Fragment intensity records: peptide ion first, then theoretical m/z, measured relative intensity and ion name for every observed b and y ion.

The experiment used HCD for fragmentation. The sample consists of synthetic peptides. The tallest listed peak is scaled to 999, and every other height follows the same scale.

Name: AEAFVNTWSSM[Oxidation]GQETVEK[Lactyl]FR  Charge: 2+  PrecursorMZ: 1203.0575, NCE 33
175.119; 721 = y1
201.087; 666 = b2
272.124; 999 = b3
322.187; 161 = y2
419.193; 465 = b4
522.303; 412 = y3
651.346; 439 = y4
750.414; 176 = y5
851.462; 351 = y6
980.505; 448 = y7
1165.585; 577 = y9
1399.652; 224 = y11
1486.684; 487 = y12

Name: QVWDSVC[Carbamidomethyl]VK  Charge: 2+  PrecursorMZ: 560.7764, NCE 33
147.113; 602 = y1
228.134; 353 = b2
246.181; 196 = y2
406.212; 654 = y3
505.280; 128 = y4
592.312; 559 = y5
707.339; 999 = y6
893.419; 991 = y7
992.487; 60 = y8

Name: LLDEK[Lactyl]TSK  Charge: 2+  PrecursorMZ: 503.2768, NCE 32
147.113; 55 = y1
227.175; 222 = b2
234.145; 67 = y2
332.679; 1 = y5^2
335.193; 143 = y3
342.202; 32 = b3
390.193; 8 = y6^2
446.735; 32 = y7^2
471.245; 11 = b4
535.309; 108 = y4
664.351; 141 = y5
671.361; 1 = b5
772.409; 1 = b6
779.378; 999 = y6
892.462; 326 = y7

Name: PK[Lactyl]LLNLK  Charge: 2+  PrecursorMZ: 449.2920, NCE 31
147.113; 999 = y1
244.166; 834 = y4^2
260.197; 416 = y2
298.176; 457 = b2
319.697; 27 = b5^2
374.240; 156 = y3
400.766; 10 = y6^2
411.260; 197 = b3
487.324; 119 = y4
524.344; 211 = b4
600.408; 586 = y5
638.387; 528 = b5
751.471; 160 = b6
800.524; 361 = y6

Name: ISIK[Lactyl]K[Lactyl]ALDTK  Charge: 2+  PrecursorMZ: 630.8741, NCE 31
147.113; 668 = y1
201.123; 637 = b2
248.160; 769 = y2
314.207; 320 = b3
363.187; 396 = y3
374.216; 28 = y6^2
474.274; 359 = y7^2
476.271; 364 = y4
514.324; 179 = b4
530.816; 305 = y8^2
547.309; 527 = y5
574.332; 62 = y9^2
714.440; 66 = b5
747.425; 965 = y6
785.477; 23 = b6
898.561; 53 = b7
947.541; 999 = y7
1060.625; 398 = y8
1114.635; 18 = b9
1147.657; 630 = y9